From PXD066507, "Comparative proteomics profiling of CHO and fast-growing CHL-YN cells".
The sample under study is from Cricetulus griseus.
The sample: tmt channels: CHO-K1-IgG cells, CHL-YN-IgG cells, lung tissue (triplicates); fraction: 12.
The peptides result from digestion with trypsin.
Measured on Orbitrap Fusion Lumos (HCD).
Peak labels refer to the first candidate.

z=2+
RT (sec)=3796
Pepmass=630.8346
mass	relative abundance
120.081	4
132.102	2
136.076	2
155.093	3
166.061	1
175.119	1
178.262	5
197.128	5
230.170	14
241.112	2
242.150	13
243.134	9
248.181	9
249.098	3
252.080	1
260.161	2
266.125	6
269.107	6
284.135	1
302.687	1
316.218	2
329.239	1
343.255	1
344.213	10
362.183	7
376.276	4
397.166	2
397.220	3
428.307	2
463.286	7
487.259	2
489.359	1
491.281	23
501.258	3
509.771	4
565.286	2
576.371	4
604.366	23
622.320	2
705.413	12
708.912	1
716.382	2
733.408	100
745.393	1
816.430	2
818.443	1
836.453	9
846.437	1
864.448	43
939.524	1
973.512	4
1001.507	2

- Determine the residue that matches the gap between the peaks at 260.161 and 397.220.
  The two peaks differ by 137.059; this matches histidine (H), residue mass 137.059.

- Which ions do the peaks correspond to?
  120.08 imm. F, 132.10 y1, 230.17 intact tag, 241.11 int(MH-CO), 242.15 y2-H2O, 243.13 y2-NH3, 260.16 y2, 266.13 int(HQ), 269.11 int(MH), 316.22 a1, 344.21 b1, 397.17 int(MHQ), 397.22 y3, 463.29 a2, 491.28 b2, 501.26 b6++, 565.29 b7++, 576.37 a3, 604.37 b3, 622.32 parent-NH3++, 705.41 a4, 716.38 b4-NH3, 733.41 b4, 836.45 a5, 846.44 b5-H2O, 864.45 b5, 973.51 a6, 1001.51 b6

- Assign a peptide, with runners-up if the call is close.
  (+229.16)-NFLEMHQL
Assignment confidence: almost certain, 99%

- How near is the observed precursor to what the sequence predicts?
  The calculated m/z is 630.8340, so the error is +0.9 ppm.